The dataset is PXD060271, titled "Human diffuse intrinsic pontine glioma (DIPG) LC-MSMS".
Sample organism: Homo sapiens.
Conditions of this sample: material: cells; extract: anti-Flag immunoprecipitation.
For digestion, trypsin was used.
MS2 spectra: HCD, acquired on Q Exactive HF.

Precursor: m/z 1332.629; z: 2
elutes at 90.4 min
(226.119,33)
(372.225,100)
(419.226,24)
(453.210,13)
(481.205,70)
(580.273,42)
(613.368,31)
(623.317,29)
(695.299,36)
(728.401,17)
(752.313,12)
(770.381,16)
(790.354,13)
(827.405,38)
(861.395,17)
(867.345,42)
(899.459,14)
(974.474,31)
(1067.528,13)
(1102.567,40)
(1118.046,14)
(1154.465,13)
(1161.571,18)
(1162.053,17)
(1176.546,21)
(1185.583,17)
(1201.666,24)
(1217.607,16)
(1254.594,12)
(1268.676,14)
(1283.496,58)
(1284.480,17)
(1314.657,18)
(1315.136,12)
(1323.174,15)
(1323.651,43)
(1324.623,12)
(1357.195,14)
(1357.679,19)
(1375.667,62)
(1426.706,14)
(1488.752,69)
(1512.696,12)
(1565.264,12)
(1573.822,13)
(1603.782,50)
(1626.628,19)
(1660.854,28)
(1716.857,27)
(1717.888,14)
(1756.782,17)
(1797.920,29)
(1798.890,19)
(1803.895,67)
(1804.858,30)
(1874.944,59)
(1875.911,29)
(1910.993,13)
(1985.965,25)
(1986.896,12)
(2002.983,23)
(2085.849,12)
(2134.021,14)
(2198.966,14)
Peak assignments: 419.23 (y5), 623.32 (y7), 770.38 (y8), 827.41 (y9), 974.47 (y10), 1102.57 (y11), 1217.61 (y12), 1375.67 (y14), 1488.75 (y15), 1603.78 (y16), 1716.86 (y17), 1803.90 (y18), 1874.94 (y19), 2002.98 (y20), 2134.02 (y21), 1067.53 (y21^2), 1118.05 (y22^2), 1161.57 (y23^2), 1254.59 (y24^2), 790.35 (b7), 861.40 (b8), 1176.55 (b11), 1357.68 (y14-18), 1985.97 (y20-17), 1323.65 (precursor-18^2)
Peptide call: VGWSTMQASLDLGTDKFGFGFGGTGK
Estimated confidence: high
Alternatives: n/a
Mods: none
Calculated monoisotopic mass: 2663.2690 Da
Explained intensity: 45%
Cleavages seen: 18 of 25
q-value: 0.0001